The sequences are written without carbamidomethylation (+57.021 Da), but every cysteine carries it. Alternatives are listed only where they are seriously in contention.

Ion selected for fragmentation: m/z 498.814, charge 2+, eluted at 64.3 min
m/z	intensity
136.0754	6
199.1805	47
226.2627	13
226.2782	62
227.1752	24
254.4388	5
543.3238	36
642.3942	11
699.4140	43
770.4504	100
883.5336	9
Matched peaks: {"y5": 543.3238, "y6": 642.3942, "y7": 699.4140, "y8": 770.4504, "y9": 883.5336, "b2": 227.1752, "a2": 199.1805}
Candidate: LLAGVGPTLR
Posterior probability: 99%
Modifications: none | Chemical formula: C45H81N13O12 | Calculated monoisotopic mass: 995.6128 Da | Intensity explained: 76% | Bonds covered: 5 of 9 | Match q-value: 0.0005 | Protein: Splicing factor 3B subunit 3 (CHLRE_08g372800v5, A0A2K3DHC5) | Measured neutral mass: 995.613 Da | Residues whose order the peaks leave open: G6-R10

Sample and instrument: The study covers Synechocystis sp. PCC 6803 and Chlamydomonas reinhardtii. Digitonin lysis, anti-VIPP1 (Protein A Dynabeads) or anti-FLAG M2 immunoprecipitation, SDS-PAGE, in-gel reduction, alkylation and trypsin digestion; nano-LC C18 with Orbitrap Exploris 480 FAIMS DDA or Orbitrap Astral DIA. Sample details: extract: co-immunoprecipitation eluate, in-gel trypsin digest. Peptides were generated by digestion with trypsin. Precursors were fragmented using HCD.